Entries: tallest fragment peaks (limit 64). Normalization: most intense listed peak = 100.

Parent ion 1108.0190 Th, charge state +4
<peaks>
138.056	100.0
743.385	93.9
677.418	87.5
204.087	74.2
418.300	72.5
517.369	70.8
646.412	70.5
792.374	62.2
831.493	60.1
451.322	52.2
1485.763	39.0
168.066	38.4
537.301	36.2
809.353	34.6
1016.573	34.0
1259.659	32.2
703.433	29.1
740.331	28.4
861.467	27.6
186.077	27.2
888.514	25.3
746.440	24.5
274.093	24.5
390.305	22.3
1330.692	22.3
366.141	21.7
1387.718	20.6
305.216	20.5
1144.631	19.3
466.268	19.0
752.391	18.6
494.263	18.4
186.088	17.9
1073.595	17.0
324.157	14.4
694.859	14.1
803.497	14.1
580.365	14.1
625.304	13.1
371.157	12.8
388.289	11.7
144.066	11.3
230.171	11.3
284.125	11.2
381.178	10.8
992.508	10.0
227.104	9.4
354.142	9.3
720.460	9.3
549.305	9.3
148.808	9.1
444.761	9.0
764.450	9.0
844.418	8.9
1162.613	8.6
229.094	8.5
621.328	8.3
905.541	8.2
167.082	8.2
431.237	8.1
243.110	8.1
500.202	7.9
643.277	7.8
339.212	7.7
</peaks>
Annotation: y1+ (451.322); y2+ (580.365); y3+ (677.418); y3++ (339.212); y4+ (844.418); y11++ (792.374); b1+ (418.300); b2+ (517.369); b3+ (646.412); b4+ (703.433); b5+ (831.493); b6+ (888.514); b7+ (1016.573); b8+ (1073.595); b9+ (1144.631); b10+ (1259.659); b11+ (1330.692); b12+ (1387.718); y4-H3PO4+ (746.440); y5-H3PO4+ (861.467); y5-H3PO4++ (431.237); y6-H3PO4+ (992.508); y8-H3PO4+ (1162.613); y10-H3PO4++ (694.859); y11-H3PO4+ (1485.763); y11-H3PO4++ (743.385); a1+ (390.305); a5+ (803.497); int. GQ (186.088); int. PE (227.104); int. NN (229.094); int. GQG (243.110); int. PEG (284.125); int. PPE (324.157); int. PSAD (371.157); int. PPEG (381.178); int. PPEGL (494.263); int. PSADE (500.202); int. PPEGLM (625.304); int. PEGLMD (643.277); cleaved tag (305.216)
Best match: (+304.21)-IVEGQGQGADAGPSADEVNNNTC(+57.02)SAVPPEGLMDS(+79.97)PEK(+304.21) (very high)
Modified residues: a TMTpro tag on the N-terminus, carbamidomethylation on C23, phosphorylation on S34 and a TMTpro tag on K37; Explained intensity: 68%; Bond coverage: 17 of 36; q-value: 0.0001; Protein match: Kinesin-like protein KIF1A (Kif1a, P33173); Residues: 943-979; Order not shown by the fragments: P13-V26, P27-D33

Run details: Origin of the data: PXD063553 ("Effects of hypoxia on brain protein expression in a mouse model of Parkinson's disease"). Sample source (organism): Mus musculus. The peptides result from digestion with trypsin. Peptides were fragmented with HCD.